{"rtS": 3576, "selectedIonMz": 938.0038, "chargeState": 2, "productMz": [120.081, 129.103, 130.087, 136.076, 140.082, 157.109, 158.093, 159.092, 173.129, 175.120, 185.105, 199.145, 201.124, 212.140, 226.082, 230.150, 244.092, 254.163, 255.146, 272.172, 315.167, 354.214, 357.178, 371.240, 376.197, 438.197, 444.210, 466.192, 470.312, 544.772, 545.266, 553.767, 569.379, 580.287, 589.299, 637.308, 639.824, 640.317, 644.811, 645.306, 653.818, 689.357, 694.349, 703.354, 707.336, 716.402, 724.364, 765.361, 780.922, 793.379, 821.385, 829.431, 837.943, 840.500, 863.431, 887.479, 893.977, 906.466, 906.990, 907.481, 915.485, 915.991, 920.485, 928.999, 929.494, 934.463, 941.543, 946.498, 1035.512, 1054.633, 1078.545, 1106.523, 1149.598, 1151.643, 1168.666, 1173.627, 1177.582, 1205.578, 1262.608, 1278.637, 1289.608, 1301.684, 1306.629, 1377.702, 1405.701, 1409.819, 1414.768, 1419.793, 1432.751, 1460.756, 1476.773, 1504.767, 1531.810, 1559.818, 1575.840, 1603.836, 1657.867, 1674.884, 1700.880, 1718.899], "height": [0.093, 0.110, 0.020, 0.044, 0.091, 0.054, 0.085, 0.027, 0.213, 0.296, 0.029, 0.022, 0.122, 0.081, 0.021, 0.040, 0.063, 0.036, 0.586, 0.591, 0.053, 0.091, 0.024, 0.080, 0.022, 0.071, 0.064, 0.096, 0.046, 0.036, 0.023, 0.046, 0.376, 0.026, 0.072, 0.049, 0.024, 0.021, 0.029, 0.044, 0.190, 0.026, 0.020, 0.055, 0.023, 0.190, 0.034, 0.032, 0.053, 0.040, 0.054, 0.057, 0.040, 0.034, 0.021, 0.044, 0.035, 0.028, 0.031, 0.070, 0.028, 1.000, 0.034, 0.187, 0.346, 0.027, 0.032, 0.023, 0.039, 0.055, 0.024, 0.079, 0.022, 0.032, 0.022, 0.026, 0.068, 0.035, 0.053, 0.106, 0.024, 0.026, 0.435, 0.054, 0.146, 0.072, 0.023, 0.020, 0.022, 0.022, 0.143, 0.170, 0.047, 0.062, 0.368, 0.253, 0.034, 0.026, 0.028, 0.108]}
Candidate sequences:
1. TVNELQNLTAAEVVVPR with a sodium ion in place of a proton (+21.982 Da) (unlocalised), 0.90
Species: Homo sapiens; Measured neutral mass: 1873.993 Da
Peak assignments: y1-H2O+ at 157.11 | y1-NH3+ at 158.09 | a2+ at 173.13 | y1+ at 175.12 | int. VV at 199.15 | b2+ at 201.12 | y2-H2O+ at 254.16 | y2-NH3+ at 255.15 | y2+ at 272.17 | b3+ at 315.17 | y3-NH3+ at 354.21 | y3+ at 371.24 | a4+ at 438.20 | b4+ at 466.19 | y4+ at 470.31 | y5+ at 569.38 | b6+ at 707.34 | y14++ at 780.92 | a7+ at 793.38 | b7+ at 821.39 | y15-NH3++ at 829.43 | y15++ at 837.94 | y8+ at 840.50 | y16++ at 887.48 | a8+ at 906.47 | parent-H2O++ at 929.00 | parent-NH3++ at 929.49 | b8+ at 934.46 | y9+ at 941.54 | b9+ at 1035.51 | y10+ at 1054.63 | a11+ at 1149.60 | y11-NH3+ at 1151.64 | y11+ at 1168.67 | b11+ at 1177.58 | a12+ at 1278.64 | b12-NH3+ at 1289.61 | b12+ at 1306.63 | a13+ at 1377.70 | b13+ at 1405.70 | y13+ at 1409.82 | a14+ at 1476.77 | b14+ at 1504.77 | a15+ at 1575.84 | b15+ at 1603.84 | y15-NH3+ at 1657.87 | y15+ at 1674.88 | b16+ at 1700.88

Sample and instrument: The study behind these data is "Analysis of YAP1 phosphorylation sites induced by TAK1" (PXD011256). Biological source: Homo sapiens. Recorded for this sample: strain: HEK293T; material: cells; genotype: Flag-YAP with HA-TAK1 overexpression; extract: anti-Flag immunoprecipitate (YAP). The peptides result from digestion with trypsin. Instrument: LTQ Orbitrap Elite; fragmentation: HCD.